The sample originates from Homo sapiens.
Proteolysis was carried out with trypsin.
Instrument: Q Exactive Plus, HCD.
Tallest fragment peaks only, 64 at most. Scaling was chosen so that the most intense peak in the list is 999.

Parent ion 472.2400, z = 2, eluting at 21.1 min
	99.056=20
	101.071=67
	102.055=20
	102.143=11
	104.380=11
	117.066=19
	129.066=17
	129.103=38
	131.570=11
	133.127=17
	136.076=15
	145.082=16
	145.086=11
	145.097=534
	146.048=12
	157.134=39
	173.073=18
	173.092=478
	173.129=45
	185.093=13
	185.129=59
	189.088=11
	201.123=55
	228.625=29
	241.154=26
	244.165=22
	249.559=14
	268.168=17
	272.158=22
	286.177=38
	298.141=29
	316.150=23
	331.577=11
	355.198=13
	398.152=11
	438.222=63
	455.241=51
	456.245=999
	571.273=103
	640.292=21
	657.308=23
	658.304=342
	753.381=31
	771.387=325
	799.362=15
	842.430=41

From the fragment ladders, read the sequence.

Precursor: m/z 472.2400; charge: 2+; neutral mass: 942.465 Da.

With water plus a proton (19.018) as the starting point, the y ladder from the C-terminus reads:
y1 185.129: +166.111 = R(+10.01)
y2 272.158: +87.029 = S
y4 456.245: +184.087 = possibly P + S (order not shown)
y5 571.273: +115.028 = D
y6 658.304: +87.031 = S
y7 771.387: +113.083 = L/I
y8 842.430: +71.043 = A
Final y -> MH+: 101.04 = T

Start at 1.007 (a proton) and follow the b series from the N-terminus:
b2 173.092: +172.085 = possibly A + T (order not shown)
b3 286.177: +113.085 = L/I

These steps get as far as TALSD[184.087 Da]SR[+10.0083], leaving the gaps open. Mass does not tell L from I, so L stands for either.

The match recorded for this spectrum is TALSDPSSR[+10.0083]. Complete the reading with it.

184.087: PS, 184.085 by calculation
Calculated mass 942.465 Da; observed 942.465 Da.

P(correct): 99%
Fragment annotation: {"y1": 185.13, "y2": 272.16, "y4": 456.25, "y4++": 228.63, "y5": 571.27, "y6": 658.30, "y7": 771.39, "y8": 842.43, "b2": 173.09, "b3": 286.18, "y6-H2O": 640.29, "y7-H2O": 753.38, "b3-H2O": 268.17, "b4-H2O": 355.20, "a2": 145.10, "int(LS-CO)": 173.13, "int(PS)": 185.09, "int(LS)": 201.12, "int(LSD-H2O)": 298.14, "int(LSD)": 316.15}